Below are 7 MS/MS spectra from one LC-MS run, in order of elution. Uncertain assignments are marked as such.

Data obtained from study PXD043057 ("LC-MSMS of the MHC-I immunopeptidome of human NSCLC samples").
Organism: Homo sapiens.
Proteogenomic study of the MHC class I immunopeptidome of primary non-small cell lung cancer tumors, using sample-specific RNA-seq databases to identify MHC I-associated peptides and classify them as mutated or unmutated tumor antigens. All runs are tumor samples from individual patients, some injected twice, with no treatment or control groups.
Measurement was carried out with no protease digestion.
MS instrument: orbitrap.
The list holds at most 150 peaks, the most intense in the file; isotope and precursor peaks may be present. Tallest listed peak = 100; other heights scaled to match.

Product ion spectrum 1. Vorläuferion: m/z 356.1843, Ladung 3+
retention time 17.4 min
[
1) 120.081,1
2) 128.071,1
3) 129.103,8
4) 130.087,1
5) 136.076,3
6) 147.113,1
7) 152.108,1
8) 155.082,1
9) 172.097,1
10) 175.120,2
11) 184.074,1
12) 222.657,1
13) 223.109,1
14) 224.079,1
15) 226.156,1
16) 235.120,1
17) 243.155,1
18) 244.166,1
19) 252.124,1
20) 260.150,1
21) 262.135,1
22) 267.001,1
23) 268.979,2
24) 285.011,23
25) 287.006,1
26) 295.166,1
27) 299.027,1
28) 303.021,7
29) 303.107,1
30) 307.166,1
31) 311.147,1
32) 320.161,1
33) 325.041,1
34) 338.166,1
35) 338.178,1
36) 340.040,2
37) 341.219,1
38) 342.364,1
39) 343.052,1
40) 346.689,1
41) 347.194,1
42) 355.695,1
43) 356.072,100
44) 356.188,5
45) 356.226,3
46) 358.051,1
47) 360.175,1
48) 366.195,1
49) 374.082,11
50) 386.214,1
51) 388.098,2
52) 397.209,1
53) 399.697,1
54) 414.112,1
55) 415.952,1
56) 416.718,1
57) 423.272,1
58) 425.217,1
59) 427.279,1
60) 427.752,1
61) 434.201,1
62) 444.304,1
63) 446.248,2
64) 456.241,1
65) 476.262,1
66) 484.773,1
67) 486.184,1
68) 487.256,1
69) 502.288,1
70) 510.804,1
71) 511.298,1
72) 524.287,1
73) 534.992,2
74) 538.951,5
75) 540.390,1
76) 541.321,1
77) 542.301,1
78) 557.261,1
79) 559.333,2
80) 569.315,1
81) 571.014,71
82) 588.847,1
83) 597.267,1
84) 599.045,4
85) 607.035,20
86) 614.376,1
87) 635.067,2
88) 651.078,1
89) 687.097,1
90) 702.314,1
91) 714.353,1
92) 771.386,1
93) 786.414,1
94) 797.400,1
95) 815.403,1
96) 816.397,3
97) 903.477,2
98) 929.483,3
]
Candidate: HPTGDDRRL (prob. 90%)
What each peak is:
929.483 → y8+
559.333 → y4+
235.120 → b2+
815.403 → y7-NH3+
222.657 → y3++
416.718 → y7++
366.195 → y6++
714.353 → y6-NH3+
444.304 → y3+
541.321 → y4-H2O+
542.301 → y4-NH3+
427.279 → y3-NH3+
456.241 → y8-H2O++

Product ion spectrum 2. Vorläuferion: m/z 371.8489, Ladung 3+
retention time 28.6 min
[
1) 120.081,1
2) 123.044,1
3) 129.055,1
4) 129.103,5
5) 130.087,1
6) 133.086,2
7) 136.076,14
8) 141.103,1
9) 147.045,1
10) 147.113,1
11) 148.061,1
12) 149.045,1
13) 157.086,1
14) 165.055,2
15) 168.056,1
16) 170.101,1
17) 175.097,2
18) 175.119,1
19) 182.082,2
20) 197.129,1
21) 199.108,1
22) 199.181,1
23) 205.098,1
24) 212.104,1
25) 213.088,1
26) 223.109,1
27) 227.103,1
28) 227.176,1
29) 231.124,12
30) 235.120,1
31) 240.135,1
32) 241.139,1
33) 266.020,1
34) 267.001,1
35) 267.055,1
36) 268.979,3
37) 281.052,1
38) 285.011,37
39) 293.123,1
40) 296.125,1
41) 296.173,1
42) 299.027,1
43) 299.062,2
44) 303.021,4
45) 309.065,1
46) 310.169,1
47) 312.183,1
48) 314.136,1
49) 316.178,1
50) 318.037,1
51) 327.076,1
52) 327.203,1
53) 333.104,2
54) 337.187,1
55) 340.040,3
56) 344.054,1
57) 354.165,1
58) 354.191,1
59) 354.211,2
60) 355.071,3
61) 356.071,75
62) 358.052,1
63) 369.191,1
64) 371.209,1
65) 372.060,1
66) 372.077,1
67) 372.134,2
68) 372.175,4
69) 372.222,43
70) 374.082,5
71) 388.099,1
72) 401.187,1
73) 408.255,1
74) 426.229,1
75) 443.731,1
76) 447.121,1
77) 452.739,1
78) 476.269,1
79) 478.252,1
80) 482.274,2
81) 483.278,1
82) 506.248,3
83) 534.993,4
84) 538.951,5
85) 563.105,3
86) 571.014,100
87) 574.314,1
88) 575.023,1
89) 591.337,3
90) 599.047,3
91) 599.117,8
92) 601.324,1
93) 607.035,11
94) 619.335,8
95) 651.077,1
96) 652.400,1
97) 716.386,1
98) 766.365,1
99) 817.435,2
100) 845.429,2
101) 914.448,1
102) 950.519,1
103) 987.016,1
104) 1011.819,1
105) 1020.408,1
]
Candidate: LPRDHPESY (prob. 90%)
What each peak is:
136.076 → immonium Y
619.335 → b5+
591.337 → a5+
182.082 → y1+
482.274 → b4+
845.429 → b7+
817.435 → a7+
175.119 → b3-H2O++
716.386 → b6+
914.448 → b8-H2O+
310.169 → b5++
601.324 → b5-H2O+
483.278 → b4+ M+1

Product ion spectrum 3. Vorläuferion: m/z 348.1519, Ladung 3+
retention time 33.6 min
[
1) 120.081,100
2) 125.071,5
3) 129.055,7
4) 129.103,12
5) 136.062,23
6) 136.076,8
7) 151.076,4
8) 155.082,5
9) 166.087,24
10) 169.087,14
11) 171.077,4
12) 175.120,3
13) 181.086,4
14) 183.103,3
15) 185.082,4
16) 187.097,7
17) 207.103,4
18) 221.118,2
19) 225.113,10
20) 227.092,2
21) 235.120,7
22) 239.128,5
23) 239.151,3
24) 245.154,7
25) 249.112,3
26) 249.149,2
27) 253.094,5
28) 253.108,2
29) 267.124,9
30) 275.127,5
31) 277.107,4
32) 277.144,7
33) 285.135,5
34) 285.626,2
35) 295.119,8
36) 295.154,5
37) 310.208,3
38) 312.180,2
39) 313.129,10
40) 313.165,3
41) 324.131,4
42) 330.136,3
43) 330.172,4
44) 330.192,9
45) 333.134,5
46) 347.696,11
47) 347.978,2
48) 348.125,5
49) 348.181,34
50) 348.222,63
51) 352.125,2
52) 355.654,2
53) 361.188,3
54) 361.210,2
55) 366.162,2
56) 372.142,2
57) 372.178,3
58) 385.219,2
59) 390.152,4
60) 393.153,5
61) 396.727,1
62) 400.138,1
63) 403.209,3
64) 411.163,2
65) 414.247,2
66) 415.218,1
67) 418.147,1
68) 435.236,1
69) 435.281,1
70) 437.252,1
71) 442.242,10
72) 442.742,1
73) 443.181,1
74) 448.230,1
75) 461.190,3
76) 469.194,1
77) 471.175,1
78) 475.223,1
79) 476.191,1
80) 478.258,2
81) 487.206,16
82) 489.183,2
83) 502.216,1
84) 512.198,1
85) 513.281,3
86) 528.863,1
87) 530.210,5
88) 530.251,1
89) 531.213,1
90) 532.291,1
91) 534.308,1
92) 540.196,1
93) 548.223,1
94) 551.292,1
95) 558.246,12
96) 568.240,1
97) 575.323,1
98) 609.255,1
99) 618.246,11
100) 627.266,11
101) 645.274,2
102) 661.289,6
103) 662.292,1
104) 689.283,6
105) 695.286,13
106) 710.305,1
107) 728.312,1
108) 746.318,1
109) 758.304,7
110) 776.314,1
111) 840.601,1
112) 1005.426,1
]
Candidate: MPHHDASTF (prob. 90%)
What each peak is:
120.081 → immonium F
166.087 → y1+
487.206 → int(PHHD)
558.246 → int(PHHDA)
618.246 → b5+
758.304 → b7-H2O+
661.289 → a6+
689.283 → b6+
390.152 → int(HHD)
324.131 → int(HDA)
372.178 → int(PHH)
461.190 → int(HHDA)
366.162 → b3+
645.274 → int(PHHDAS)
411.163 → int(HDAS)
776.314 → b7+
662.292 → a6+ M+1

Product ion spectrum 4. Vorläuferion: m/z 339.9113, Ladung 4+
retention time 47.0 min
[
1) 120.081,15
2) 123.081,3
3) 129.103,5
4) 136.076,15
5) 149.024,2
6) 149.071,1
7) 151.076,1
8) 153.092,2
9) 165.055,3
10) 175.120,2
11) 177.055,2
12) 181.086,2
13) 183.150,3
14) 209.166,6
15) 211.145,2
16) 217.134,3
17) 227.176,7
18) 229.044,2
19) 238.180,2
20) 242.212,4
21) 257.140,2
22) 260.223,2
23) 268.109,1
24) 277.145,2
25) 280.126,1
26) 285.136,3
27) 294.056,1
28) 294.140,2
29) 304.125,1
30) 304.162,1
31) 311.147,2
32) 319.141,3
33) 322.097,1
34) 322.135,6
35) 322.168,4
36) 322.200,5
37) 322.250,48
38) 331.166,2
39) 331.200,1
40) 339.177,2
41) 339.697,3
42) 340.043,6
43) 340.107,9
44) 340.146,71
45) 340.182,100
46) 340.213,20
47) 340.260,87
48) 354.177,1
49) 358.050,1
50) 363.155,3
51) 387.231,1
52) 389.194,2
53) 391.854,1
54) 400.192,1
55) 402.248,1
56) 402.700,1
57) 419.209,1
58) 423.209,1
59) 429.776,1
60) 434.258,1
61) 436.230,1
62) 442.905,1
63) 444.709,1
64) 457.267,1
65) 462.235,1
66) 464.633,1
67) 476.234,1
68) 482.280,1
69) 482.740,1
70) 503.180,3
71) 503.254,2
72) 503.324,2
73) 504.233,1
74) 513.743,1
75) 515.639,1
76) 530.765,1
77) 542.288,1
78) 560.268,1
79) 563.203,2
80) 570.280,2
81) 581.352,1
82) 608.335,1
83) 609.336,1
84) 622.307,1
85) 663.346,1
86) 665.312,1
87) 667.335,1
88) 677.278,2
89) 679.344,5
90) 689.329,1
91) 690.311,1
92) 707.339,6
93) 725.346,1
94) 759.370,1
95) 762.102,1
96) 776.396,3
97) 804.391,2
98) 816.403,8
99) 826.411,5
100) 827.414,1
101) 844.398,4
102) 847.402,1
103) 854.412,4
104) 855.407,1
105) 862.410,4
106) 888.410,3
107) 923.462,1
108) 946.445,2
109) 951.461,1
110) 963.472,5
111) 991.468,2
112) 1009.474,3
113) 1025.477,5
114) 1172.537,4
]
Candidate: SPFHERHFHY (prob. 99%)
What each peak is:
136.076 → immonium Y
120.081 → immonium F
1025.477 → y7+
1172.537 → y8+
319.141 → y2+
888.410 → y6+
304.162 → a3+
759.370 → y5+
444.709 → y6++
504.233 → y7-H2O++

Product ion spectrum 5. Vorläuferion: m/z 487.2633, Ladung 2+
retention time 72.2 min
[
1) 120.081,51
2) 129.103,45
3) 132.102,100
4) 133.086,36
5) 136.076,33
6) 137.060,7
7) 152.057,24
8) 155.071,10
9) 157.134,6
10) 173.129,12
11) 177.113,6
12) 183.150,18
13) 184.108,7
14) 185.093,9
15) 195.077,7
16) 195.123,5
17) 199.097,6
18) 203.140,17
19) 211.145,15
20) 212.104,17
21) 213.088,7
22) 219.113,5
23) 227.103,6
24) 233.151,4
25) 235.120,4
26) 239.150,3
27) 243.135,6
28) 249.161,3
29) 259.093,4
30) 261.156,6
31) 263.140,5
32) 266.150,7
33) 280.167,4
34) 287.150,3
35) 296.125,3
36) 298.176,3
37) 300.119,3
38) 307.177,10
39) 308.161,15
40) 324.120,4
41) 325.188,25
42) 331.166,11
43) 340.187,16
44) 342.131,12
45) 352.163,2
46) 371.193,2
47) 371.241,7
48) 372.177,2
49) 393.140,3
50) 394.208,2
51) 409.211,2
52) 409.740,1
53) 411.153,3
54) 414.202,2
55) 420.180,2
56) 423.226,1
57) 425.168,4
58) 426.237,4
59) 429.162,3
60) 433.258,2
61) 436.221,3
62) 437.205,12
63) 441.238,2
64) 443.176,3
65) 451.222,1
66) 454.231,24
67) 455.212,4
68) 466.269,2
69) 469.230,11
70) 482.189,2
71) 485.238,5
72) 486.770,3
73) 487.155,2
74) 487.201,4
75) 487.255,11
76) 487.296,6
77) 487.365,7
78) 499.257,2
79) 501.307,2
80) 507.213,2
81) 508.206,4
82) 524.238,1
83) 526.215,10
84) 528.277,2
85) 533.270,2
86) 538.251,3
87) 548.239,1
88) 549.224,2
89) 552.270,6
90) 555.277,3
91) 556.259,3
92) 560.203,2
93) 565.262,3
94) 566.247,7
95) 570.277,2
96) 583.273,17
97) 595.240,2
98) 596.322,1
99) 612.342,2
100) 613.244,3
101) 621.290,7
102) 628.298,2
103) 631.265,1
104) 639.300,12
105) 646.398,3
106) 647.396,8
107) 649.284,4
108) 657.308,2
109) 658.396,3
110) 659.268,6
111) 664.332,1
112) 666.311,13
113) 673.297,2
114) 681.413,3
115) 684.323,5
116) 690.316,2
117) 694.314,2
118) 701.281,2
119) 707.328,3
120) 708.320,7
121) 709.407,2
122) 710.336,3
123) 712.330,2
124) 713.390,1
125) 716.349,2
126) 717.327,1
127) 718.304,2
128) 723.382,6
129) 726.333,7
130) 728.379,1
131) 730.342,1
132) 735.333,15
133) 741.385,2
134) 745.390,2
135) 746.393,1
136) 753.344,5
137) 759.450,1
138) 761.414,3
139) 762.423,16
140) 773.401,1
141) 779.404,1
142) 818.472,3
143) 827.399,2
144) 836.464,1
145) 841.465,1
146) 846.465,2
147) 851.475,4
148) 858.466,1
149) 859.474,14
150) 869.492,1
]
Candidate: NPTLDSLTL (prob. 75%) or NPISTVTEL (prob. 10%) or none of these (prob. 15%)
What each peak is (top candidate):
132.102 → y1+
212.104 → b2+
762.423 → y7+
859.474 → y8+
195.077 → b2-NH3+
184.108 → a2+
233.151 → y2+
426.237 → b4+
296.125 → b3-NH3+
409.211 → b4-NH3+
741.385 → b7+
628.298 → b6+
841.465 → y8-H2O+
524.238 → b5-NH3+
713.390 → a7+

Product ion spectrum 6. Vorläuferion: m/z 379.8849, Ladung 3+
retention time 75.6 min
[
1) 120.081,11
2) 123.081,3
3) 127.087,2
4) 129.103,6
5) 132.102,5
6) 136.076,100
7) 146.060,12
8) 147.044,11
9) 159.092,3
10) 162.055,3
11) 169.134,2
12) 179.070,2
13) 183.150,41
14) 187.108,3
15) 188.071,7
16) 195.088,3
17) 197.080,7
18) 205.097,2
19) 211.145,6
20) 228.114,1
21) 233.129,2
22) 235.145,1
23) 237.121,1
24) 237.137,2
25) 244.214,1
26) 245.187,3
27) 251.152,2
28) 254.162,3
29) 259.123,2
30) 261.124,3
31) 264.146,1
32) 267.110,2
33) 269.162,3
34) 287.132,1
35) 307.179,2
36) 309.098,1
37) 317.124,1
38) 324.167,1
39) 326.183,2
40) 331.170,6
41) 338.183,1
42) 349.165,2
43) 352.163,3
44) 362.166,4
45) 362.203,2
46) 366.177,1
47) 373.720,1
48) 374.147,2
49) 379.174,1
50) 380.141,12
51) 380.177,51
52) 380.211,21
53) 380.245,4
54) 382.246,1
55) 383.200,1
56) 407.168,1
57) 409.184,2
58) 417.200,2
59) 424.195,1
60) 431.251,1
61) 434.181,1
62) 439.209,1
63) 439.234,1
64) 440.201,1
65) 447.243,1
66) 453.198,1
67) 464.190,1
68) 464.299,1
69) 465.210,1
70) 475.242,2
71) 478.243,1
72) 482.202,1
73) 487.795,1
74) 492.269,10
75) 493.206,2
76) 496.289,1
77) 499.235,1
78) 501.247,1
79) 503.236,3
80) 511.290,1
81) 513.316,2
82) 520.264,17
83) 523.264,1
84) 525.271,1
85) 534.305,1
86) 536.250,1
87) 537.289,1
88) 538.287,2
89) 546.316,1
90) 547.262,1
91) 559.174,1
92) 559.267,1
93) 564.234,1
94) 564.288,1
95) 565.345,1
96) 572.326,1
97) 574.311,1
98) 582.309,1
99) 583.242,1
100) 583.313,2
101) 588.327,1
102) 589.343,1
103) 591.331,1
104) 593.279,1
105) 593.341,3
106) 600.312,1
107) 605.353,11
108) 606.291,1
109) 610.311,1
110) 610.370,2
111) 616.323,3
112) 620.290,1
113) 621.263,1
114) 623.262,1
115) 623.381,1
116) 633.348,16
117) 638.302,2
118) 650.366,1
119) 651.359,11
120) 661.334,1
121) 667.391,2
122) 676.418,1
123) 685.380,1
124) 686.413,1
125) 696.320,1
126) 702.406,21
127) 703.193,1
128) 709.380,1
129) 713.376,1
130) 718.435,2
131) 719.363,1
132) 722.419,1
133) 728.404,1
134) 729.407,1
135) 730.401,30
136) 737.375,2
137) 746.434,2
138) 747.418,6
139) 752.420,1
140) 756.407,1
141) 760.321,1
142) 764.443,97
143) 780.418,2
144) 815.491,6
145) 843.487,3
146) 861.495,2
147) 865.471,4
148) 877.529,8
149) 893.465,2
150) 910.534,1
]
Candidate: YPIPREHLI (prob. 99%)
What each peak is:
136.076 → immonium Y
764.443 → y6+
183.150 → int(PI-CO)
730.401 → int(PIPREH)
520.264 → int(PREH)
633.348 → int(PREHL)
877.529 → y7+
747.418 → y6-NH3+
211.145 → int(PI)
132.102 → y1+
865.471 → a7+
261.124 → b2+
254.162 → int(PR)
593.341 → int(PIPRE)
245.187 → y2+
893.465 → b7+
667.391 → y5+
746.434 → y6-H2O+
233.129 → a2+
251.152 → int(HL)
267.110 → int(EH)
382.246 → y3+
373.720 → y6-H2O++
650.366 → y5-NH3+
511.290 → y4+
756.407 → b6+
464.299 → int(PIPR)
496.289 → int(IPRE)
487.795 → y8++

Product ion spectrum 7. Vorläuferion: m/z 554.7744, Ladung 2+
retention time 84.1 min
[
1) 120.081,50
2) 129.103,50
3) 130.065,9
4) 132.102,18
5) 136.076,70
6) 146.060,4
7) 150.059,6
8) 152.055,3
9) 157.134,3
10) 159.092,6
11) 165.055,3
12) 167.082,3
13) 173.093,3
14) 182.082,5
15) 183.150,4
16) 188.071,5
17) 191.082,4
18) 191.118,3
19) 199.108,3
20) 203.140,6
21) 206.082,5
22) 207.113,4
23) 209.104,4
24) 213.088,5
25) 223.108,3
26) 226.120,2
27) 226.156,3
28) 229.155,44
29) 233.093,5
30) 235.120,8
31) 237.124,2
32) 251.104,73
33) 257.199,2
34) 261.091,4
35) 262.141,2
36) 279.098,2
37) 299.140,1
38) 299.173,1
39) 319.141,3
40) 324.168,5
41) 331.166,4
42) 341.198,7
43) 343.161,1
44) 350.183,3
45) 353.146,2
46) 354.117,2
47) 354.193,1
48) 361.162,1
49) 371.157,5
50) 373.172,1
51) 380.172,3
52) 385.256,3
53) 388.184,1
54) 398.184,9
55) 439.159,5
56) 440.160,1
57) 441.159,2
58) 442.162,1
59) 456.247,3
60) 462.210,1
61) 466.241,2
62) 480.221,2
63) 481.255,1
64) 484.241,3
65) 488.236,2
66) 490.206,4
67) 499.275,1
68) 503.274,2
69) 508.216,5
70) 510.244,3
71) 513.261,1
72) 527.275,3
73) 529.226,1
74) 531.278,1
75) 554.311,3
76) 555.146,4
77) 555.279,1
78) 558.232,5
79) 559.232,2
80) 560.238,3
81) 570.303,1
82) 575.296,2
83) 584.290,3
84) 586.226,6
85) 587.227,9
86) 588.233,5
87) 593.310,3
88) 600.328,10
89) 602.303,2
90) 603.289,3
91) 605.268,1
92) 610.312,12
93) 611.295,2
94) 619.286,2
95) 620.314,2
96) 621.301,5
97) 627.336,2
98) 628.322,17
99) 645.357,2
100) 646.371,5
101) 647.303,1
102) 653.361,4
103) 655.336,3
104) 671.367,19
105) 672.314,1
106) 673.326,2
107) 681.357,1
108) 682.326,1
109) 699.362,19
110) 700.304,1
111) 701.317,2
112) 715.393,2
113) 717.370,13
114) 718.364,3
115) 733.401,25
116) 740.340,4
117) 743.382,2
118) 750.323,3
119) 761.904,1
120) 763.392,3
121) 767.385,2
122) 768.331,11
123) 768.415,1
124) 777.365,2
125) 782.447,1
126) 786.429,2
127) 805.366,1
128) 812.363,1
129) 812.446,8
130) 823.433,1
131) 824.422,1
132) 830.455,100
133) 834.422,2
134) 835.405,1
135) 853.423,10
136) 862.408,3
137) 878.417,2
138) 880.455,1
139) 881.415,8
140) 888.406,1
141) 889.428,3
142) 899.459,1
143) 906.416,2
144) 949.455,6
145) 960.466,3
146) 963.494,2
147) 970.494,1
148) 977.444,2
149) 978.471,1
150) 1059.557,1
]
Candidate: DYPSRWTAI (prob. 95%)
What each peak is:
830.455 → y7+
251.104 → a2+
136.076 → immonium Y
733.401 → y6+
699.362 → int(PSRWTA)
132.102 → y1+
628.322 → int(PSRWT)
812.446 → y7-H2O+
203.140 → y2+
159.092 → immonium W
949.455 → a8+
646.371 → y5+
261.091 → b2-H2O+
527.275 → int(PSRW)
715.393 → y6-H2O+
977.444 → b8+
878.417 → a7+
480.221 → b8-H2O++
906.416 → b7+
279.098 → b2+
619.286 → b5+
777.365 → a6+
888.406 → b7-H2O+
805.366 → b6+